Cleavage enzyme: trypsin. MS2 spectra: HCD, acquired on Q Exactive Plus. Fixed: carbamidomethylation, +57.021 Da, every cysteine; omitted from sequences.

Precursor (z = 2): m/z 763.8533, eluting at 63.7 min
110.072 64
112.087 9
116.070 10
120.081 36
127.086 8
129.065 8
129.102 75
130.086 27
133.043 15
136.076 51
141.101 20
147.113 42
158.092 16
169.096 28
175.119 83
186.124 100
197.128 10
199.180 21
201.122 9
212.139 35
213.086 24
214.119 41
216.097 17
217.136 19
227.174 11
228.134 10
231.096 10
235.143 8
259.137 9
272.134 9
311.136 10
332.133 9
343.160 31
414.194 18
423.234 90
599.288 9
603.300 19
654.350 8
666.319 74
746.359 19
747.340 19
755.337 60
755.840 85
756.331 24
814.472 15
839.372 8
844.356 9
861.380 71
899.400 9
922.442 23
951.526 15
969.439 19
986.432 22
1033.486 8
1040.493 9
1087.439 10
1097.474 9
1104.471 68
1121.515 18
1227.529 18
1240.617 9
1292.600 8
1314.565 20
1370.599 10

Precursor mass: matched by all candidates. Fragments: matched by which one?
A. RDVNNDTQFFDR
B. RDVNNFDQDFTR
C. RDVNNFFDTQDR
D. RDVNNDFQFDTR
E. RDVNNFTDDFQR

B = RDVNNFDQDFTR.

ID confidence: 99%
Assignments:
* 112.087 = Imm-R-NH3
* 120.081 = Imm-F
* 158.092 = y1-NH3
* 175.119 = y1
* 259.137 = y2-NH3
* 272.134 = b2
* 423.234 = y3
* 599.288 = b5
* 666.319 = y5
* 746.359 = b6
* 755.337 = precursor-NH3++
* 755.840 = precursor-NH3++ isotope
* 844.356 = b7-NH3
* 861.380 = b7
* 1087.439 = b9-NH3
* 1104.471 = b9
* 1370.599 = y11